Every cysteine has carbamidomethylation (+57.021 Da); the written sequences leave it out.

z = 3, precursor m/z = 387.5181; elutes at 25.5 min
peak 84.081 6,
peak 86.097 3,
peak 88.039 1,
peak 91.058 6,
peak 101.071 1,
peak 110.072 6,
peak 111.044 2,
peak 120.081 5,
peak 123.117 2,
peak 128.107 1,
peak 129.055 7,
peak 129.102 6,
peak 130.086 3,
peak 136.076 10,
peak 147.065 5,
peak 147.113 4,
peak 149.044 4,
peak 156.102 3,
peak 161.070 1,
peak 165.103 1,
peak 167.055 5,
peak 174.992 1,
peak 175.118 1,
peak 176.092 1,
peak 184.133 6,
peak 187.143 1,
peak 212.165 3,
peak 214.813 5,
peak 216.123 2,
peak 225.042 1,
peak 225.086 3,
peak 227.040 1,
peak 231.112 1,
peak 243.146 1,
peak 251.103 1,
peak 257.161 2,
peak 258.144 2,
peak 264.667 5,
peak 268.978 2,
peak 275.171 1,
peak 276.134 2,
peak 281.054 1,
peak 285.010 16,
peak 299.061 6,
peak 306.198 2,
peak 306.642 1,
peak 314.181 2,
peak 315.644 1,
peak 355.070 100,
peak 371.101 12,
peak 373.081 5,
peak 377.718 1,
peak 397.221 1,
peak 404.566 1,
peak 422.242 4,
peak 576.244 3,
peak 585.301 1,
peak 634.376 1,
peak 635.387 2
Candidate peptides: {"KNAM(+15.99)DYFQK": "90%"}
Mods: oxidation on M4 | Calculated monoisotopic mass: 1159.5332 Da | Share of listed intensity explained: 19% | Bond coverage: 7 of 8 | Organism: Saccharomyces cerevisiae | Order not shown by the fragments: K1-N2
Assignments:
peak 84.081 6 immonium K-NH3,
peak 86.097 3 ?,
peak 88.039 1 immonium D,
peak 91.058 6 ?,
peak 101.071 1 immonium Q,
peak 110.072 6 ?,
peak 111.044 2 ?,
peak 120.081 5 immonium F,
peak 123.117 2 ?,
peak 128.107 1 ?,
peak 129.055 7 ?,
peak 129.102 6 y1-H2O,
peak 130.086 3 y1-NH3,
peak 136.076 10 immonium Y,
peak 147.065 5 ?,
peak 147.113 4 y1,
peak 149.044 4 ?,
peak 156.102 3 ?,
peak 161.070 1 ?,
peak 165.103 1 ?,
peak 167.055 5 ?,
peak 174.992 1 ?,
peak 175.118 1 ?,
peak 176.092 1 ?,
peak 184.133 6 ?,
peak 187.143 1 ?,
peak 212.165 3 ?,
peak 214.813 5 ?,
peak 216.123 2 ?,
peak 225.042 1 ?,
peak 225.086 3 ?,
peak 227.040 1 ?,
peak 231.112 1 b4++,
peak 243.146 1 b2,
peak 251.103 1 ?,
peak 257.161 2 y2-H2O,
peak 258.144 2 y2-NH3,
peak 264.667 5 ?,
peak 268.978 2 ?,
peak 275.171 1 y2,
peak 276.134 2 ?,
peak 281.054 1 ?,
peak 285.010 16 ?,
peak 299.061 6 ?,
peak 306.198 2 ?,
peak 306.642 1 ?,
peak 314.181 2 b3,
peak 315.644 1 ?,
peak 355.070 100 ?,
peak 371.101 12 ?,
peak 373.081 5 ?,
peak 377.718 1 ?,
peak 397.221 1 b4-CH4SO,
peak 404.566 1 ?,
peak 422.242 4 y3,
peak 576.244 3 b5,
peak 585.301 1 y4,
peak 634.376 1 ?,
peak 635.387 2 ?

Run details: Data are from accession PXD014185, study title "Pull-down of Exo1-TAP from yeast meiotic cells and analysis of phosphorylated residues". The origin of the sample is Saccharomyces cerevisiae. The sample: strain: VBD2070; material: meiotic cells; genotype: ndt80 deletion, Exo1-TAP, inducible CDC5; treatment: CDC5 induction; time: 8 h 15 min in meiosis (1 h 15 min after CDC5 induction); medium: sporulation medium; extract: Exo1-TAP pull-down, excised gel band. Digested with trypsin. Setup: Q Exactive HF-X, HCD.